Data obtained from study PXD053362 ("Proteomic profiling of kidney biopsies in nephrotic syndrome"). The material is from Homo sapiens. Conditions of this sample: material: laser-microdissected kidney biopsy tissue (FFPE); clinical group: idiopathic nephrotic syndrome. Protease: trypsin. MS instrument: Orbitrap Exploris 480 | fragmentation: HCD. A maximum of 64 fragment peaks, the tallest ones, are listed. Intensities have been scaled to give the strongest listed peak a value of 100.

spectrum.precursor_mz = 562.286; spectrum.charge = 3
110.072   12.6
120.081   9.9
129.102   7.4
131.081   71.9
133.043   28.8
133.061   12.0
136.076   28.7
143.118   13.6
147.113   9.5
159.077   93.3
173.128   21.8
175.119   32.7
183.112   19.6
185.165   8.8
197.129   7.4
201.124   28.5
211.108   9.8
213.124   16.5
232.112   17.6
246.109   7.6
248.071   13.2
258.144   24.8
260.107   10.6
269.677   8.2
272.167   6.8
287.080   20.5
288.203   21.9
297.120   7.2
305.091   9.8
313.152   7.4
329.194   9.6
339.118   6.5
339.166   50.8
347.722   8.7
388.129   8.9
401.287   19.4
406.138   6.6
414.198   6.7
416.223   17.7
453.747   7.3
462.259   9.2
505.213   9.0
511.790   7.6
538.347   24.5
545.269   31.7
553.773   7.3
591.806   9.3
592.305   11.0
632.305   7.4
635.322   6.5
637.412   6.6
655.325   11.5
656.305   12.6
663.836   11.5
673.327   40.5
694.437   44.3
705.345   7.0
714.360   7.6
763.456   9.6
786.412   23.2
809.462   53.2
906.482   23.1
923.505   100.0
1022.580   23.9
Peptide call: SAVTGSC[Carbamidomethyl]VNDGVHIIR (confidence 0.99)
Calculated monoisotopic mass: 1683.8363 Da
Matched intensity: 69%
Bonds covered: 14 of 15
Protein: Cubilin (CUBN, O60494)
Protein's organism: Homo sapiens
Precursor neutral mass: 1683.836 Da
Order not fixed by the main ion series: S1-A2
Identified fragments: 923.505 -> y8, 159.077 -> b2, 131.081 -> a2, 809.462 -> y7, 694.437 -> y6, 175.119 -> y1, 133.043 -> imm C(cam), 201.124 -> internal VT, 258.144 -> b3, 538.347 -> y4, 1022.580 -> y9, 906.482 -> y8-NH3, 288.203 -> y2, 173.128 -> internal VT-CO, 287.080 -> internal GSC[Carbamidomethyl]-H2O, 183.112 -> internal VT-H2O, 401.287 -> y3, 232.112 -> internal C[Carbamidomethyl]V-CO, 248.071 -> internal SC[Carbamidomethyl], 110.072 -> imm H, 655.325 -> y12-NH3++, 663.836 -> y12++, 592.305 -> y10++ isotope, 260.107 -> internal C[Carbamidomethyl]V, 305.091 -> internal GSC[Carbamidomethyl], 591.806 -> y10++, 462.259 -> y8++, 347.722 -> y6++, 269.677 -> y4++, 714.360 -> y13++, 511.790 -> y9++, 246.109 -> internal TGS, 453.747 -> y8-NH3++, 705.345 -> y13-H2O++, 406.138 -> internal TGSC[Carbamidomethyl], 637.412 -> y5, 635.322 -> y11++